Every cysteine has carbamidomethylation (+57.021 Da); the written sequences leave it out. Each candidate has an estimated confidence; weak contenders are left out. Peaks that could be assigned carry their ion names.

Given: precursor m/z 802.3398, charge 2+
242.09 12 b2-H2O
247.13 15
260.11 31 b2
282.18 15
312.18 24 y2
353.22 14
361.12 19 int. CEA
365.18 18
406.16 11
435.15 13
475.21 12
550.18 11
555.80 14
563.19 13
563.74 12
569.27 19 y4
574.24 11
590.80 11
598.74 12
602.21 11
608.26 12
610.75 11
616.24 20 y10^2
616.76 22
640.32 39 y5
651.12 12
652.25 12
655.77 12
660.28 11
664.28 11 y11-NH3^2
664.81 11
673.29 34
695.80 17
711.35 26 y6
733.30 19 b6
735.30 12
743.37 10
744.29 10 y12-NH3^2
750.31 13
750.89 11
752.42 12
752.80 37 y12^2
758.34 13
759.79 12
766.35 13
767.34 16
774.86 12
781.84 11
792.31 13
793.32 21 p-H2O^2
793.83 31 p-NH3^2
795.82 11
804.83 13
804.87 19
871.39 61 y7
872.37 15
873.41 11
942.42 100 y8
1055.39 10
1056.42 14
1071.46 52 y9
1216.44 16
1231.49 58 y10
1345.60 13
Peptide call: VCLCEACAAQEHR
Confidence: firm, 99%
Competing matches: nothing close
Modifications: only the fixed ones; Elemental formula: C62H102N22O22S3; Monoisotopic mass: 1602.6701 Da; Cleavages seen: 10 of 12; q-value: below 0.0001; Protein match: E3 ubiquitin-protein ligase TRIM47 (TRIM47, Q96LD4); Location: 198-210; Precursor neutral mass: 1602.665 Da; Order taken from the database: Q10-E11, H12-R13

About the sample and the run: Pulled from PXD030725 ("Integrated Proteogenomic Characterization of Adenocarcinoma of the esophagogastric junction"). Sample from Homo sapiens. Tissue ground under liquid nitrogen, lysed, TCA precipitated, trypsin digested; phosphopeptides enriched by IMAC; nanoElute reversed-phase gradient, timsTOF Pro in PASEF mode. The protease here was trypsin.